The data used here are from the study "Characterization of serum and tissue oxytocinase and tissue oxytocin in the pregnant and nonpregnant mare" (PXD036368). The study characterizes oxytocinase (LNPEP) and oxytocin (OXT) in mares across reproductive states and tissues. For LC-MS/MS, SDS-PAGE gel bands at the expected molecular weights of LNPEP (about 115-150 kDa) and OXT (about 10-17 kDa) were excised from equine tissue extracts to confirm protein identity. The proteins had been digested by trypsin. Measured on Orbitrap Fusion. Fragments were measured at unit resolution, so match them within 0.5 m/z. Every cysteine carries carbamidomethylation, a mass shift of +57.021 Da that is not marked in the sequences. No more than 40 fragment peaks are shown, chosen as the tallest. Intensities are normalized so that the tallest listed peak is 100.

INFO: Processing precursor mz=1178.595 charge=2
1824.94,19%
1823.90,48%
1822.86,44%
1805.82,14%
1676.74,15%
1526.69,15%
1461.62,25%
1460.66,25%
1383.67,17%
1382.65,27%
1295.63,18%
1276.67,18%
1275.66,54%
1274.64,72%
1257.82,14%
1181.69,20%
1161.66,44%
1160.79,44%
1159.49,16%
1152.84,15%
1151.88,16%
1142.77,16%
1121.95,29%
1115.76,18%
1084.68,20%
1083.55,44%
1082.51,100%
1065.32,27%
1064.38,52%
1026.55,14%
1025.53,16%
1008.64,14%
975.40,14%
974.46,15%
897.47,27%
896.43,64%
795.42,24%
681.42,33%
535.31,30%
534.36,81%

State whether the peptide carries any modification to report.
None.

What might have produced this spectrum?
- DIIFLLDGSSNVGETNFPYVR - 0.99

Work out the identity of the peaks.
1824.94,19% ?
1823.90,48% b17 isotope
1822.86,44% b17
1805.82,14% b17-NH3
1676.74,15% ?
1526.69,15% y14
1461.62,25% b14 isotope
1460.66,25% b14
1383.67,17% y12 isotope
1382.65,27% y12
1295.63,18% y11
1276.67,18% ?
1275.66,54% b12 isotope
1274.64,72% b12
1257.82,14% ?
1181.69,20% y10
1161.66,44% ?
1160.79,44% ?
1159.49,16% ?
1152.84,15% ?
1151.88,16% ?
1142.77,16% ?
1121.95,29% ?
1115.76,18% ?
1084.68,20% ?
1083.55,44% y9 isotope
1082.51,100% y9
1065.32,27% ?
1064.38,52% y19 2+
1026.55,14% ?
1025.53,16% y8
1008.64,14% ?
975.40,14% ?
974.46,15% b9
897.47,27% y7 isotope
896.43,64% y7
795.42,24% y6
681.42,33% y5
535.31,30% y4 isotope
534.36,81% y4

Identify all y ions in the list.
y4, y5, y6, y7, y8, y9, y10, y11, y12, y14 and y19.

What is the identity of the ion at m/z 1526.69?
The ion y14 gives the peak at m/z 1526.69; it corresponds to the last 14 residues (GSSNVGETNFPYVR), charge 1+.

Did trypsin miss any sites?
None were missed.